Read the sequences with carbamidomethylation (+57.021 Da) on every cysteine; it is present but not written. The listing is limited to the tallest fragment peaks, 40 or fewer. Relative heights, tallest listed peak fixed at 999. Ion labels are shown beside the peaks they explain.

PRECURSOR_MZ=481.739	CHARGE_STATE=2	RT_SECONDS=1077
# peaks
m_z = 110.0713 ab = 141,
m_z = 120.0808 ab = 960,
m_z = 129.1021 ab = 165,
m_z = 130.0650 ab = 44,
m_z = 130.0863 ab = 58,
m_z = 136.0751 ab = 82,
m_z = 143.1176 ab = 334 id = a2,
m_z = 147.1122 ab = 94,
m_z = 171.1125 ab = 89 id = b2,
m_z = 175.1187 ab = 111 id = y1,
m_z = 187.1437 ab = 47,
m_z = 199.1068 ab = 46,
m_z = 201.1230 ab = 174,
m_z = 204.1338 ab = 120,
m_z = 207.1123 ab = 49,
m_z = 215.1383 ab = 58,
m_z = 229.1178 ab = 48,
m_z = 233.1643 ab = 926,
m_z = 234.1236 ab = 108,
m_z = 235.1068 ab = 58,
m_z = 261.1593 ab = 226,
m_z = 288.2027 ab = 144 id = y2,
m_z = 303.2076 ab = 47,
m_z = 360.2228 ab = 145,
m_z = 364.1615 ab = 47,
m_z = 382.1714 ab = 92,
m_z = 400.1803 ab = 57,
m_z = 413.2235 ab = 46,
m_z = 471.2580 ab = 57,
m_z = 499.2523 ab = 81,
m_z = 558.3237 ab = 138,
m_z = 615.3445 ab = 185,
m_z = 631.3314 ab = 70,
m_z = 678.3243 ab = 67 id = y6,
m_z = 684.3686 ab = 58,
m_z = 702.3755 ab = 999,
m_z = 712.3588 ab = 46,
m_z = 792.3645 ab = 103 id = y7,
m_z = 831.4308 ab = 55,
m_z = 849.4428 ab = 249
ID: GINGSMDLR - likely, 70%
Measured neutral mass: 961.463 Da

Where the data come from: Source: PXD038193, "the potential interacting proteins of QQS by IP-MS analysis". Material from Arabidopsis thaliana was analysed. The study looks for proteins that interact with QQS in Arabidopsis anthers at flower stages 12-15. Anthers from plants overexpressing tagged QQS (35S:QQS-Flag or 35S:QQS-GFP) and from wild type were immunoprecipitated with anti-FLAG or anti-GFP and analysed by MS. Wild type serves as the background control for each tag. The sample: material: anthers; time: flower stage 12-15; genotype: wild type; extract: anti-FLAG immunoprecipitation. The peptides result from digestion with trypsin. The fragmentation method was HCD, and the measurements were made on LTQ.